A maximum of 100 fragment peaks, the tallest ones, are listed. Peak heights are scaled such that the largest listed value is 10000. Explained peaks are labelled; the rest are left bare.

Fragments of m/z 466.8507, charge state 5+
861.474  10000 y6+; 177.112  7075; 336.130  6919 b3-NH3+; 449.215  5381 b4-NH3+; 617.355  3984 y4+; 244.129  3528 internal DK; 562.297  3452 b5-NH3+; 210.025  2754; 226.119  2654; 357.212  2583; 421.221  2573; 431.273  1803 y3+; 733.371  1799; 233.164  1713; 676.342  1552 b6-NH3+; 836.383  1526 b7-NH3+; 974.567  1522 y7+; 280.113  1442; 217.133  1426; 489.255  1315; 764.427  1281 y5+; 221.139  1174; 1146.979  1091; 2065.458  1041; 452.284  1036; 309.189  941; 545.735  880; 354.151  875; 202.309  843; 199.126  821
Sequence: QSHLLNC[Carbamidomethyl]FIDKLPFWQRK
Conf.: fairly high, 90%
Other contenders: nothing close
PTMs: carbamidomethylation on C7
Formula: C108H164N30O26S
Theoretical neutral mass: 2329.2154 Da
Mass error: +0.7 ppm
Explained intensity: 55%
Backbone bonds with an ion: 5 of 17
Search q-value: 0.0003
Organism: Leishmania tarentolae
Order not fixed by the main ion series: Q1-K11, Q16-K18

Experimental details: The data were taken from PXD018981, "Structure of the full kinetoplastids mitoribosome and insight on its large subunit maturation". The study's record names Leishmania tarentolae and Trypanosoma cruzi cruzi. The proteins underwent trypsin digestion. The spectra come from Q Exactive, and fragmentation was by HCD.